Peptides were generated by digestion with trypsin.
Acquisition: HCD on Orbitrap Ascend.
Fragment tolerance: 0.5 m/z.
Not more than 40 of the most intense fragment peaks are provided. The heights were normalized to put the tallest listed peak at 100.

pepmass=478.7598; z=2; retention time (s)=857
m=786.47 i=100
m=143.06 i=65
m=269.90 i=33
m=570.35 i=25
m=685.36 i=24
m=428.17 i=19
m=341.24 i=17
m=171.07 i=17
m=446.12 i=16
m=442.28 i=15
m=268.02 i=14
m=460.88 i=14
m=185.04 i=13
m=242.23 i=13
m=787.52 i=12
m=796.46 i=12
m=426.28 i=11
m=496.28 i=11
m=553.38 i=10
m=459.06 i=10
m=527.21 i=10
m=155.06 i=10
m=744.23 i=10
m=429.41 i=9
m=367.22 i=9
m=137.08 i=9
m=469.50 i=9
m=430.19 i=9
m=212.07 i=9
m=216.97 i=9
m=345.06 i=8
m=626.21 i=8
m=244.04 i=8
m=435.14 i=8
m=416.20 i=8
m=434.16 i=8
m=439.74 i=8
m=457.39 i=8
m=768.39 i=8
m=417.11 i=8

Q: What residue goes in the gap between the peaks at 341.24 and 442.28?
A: The separation is 101.04, consistent with threonine (T) at residue mass 101.05.

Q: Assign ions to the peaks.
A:
y1 155.06
y2 242.23
y3 341.24
y4 442.28
y5 570.35
y6 685.36
y7 786.47
b2 171.07
y1-18 137.08
y7-18 768.39
y8-18(2+) 434.16
a2 143.06
y7 isotope 787.52

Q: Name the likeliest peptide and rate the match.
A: AVTDQTVSK[+8.0142], 0.99